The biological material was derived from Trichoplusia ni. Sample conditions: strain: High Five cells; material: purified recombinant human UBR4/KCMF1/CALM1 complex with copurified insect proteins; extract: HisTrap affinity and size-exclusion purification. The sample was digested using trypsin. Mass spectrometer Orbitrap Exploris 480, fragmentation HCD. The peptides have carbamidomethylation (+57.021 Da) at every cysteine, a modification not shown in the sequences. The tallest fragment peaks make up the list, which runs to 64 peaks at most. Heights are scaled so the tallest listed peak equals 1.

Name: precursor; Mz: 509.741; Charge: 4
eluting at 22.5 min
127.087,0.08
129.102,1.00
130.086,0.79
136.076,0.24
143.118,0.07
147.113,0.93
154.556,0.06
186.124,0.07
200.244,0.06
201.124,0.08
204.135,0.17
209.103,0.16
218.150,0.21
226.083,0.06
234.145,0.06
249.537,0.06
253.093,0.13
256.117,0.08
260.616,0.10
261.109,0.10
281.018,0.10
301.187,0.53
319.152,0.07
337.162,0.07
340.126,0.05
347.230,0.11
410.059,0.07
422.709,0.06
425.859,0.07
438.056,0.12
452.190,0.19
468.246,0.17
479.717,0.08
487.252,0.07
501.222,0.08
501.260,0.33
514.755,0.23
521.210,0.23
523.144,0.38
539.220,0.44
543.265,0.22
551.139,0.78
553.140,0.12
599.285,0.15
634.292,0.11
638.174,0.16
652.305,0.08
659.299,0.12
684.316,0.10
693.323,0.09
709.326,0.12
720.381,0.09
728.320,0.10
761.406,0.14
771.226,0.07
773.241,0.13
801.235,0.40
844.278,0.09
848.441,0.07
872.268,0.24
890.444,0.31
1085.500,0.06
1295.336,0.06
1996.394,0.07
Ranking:
1) HAQDSLGNQGPSGKGDGEPGK (prob. 0.99)
Mods: none
Formula: C82H130N28O33
Calculated mass: 2034.9355 Da
Protein match: Death-inducer obliterator 1 (LOC113501928, A0A7E5WEA6)
Location: 821-841
Protein's organism: Trichoplusia ni
Precursor neutral mass: 2034.935 Da
Residues whose order the peaks leave open: H1-A2, N8-Q9, P11-S12, G13-K14, G15-D16, G17-E18
Peak identities:
- 147.113: y1+ +K
- 204.135: y2+ +G
- 301.187: y3+ +P
- 487.252: y5+ +GE
- 659.299: y7+ +GD
- 422.709: y9++ +GK
- 514.755: y11++ +PS
- 543.265: y12++ +G
- 209.103: b2+ +HA
- 337.162: b3+ +Q
- 452.190: b4+ +D
- 539.220: b5+ +S
- 652.305: b6+ +L
- 709.326: b7+ +G
- 129.102: y1-H2O+
- 130.086: y1-NH3+
- 186.124: y2-H2O+
- 684.316: y15-NH3++
- 319.152: b3-H2O+
- 521.210: b5-H2O+
- 261.109: b5-H2O++
- 634.292: b6-H2O+
- 201.124: internal-SL